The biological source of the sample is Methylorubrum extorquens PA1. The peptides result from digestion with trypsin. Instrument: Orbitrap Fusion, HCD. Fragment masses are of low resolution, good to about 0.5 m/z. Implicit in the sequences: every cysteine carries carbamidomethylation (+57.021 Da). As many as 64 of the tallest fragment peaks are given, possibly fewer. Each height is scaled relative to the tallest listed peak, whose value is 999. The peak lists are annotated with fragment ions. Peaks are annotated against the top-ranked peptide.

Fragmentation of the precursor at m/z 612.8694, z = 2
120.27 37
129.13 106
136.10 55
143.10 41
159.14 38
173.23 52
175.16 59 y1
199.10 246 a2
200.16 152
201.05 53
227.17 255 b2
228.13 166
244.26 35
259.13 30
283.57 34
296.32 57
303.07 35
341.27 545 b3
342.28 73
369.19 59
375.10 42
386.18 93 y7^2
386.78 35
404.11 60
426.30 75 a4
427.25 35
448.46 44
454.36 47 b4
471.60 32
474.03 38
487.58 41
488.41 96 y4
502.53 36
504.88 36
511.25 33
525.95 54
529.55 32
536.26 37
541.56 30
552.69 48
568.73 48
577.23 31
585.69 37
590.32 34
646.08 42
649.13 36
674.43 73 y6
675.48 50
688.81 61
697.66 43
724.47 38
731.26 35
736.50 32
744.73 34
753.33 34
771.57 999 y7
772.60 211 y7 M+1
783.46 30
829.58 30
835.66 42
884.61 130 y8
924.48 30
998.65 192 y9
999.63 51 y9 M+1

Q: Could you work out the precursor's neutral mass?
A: Subtract 1.00728 from the m/z and multiply the result by 2: 1223.724 Da.

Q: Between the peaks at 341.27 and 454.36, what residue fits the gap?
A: The gap comes to 113.09. The residue that fits is leucine or isoleucine (L/I), residue mass 113.08.

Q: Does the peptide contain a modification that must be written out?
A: None.

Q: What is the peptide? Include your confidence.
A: ILNLPADITVR 0.99

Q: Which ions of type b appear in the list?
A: b2, b3 and b4.

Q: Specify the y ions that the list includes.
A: y1, y4, y6, y7, y8 and y9.